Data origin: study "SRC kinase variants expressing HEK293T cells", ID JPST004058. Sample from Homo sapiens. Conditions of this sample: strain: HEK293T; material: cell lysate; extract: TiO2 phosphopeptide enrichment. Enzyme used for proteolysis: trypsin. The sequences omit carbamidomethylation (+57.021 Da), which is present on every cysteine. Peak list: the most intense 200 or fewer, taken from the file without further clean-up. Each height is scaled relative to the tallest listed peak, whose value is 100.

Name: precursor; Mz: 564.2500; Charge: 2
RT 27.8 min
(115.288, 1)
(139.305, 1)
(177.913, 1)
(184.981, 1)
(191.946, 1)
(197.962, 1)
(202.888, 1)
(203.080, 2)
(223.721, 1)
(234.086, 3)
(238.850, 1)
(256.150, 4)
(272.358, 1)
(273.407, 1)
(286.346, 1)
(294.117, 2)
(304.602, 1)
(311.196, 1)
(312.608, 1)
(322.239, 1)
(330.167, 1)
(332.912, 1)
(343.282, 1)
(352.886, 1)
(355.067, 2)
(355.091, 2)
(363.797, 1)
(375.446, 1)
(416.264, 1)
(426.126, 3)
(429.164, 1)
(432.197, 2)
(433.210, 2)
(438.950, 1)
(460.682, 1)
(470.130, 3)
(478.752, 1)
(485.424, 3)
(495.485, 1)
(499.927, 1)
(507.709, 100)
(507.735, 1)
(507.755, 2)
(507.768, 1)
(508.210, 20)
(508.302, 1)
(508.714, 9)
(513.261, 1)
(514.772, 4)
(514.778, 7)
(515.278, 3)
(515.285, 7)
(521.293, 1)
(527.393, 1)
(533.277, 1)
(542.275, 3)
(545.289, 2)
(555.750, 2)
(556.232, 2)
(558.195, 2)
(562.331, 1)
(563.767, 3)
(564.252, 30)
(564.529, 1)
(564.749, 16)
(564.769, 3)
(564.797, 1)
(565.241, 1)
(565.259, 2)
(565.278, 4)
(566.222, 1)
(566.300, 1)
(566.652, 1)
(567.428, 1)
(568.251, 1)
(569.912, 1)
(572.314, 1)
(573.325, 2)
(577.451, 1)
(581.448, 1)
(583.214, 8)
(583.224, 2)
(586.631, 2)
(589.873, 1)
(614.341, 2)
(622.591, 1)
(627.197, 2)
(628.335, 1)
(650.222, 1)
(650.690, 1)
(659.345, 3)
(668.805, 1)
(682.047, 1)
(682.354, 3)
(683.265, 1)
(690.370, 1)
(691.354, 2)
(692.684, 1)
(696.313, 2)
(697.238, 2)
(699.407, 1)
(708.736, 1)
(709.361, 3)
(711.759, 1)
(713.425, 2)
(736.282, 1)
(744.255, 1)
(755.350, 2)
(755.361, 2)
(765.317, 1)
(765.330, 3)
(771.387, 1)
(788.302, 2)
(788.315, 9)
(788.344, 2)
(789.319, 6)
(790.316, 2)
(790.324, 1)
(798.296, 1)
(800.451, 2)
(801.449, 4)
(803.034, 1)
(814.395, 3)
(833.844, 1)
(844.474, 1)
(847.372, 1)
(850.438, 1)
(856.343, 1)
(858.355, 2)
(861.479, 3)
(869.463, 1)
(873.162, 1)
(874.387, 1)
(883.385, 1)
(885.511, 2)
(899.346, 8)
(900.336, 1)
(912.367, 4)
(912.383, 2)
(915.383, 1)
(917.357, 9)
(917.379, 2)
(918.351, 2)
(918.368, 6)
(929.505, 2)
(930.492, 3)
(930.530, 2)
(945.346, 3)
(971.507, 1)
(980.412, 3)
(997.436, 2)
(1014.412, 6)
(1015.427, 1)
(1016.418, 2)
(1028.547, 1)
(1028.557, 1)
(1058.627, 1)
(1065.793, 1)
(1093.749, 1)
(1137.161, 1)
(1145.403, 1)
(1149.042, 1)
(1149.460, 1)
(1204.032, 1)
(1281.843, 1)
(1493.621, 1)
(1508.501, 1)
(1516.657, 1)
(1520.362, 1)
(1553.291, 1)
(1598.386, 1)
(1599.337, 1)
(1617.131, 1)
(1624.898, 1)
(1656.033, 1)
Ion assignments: y3 432.197 | y4 545.289 | y5 788.315 | y6 917.357 | y7 1014.412 | y7++ 507.709 | b4 583.214 | b6 856.343 | y6-H2O 899.346 | y6-NH3 900.336 | p++ 564.252 | PEY[+79.9663] internal 470.130 | p++ M+1 564.749 | y5 M+1 789.319 | y5 M+2 790.316 | y5 M+2 790.324 | y6 M+1 918.368
Best candidate: LPEY[+79.9663]ICPR
Posterior probability: 0.99
Elemental formula: C47H75N12O16PS | Monoisotopic mass: 1126.4882 Da | Matched intensity: 47% | Bond coverage: 6 of 7 | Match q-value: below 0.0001 | Organism: Homo sapiens | Order not shown by the fragments: P7-R8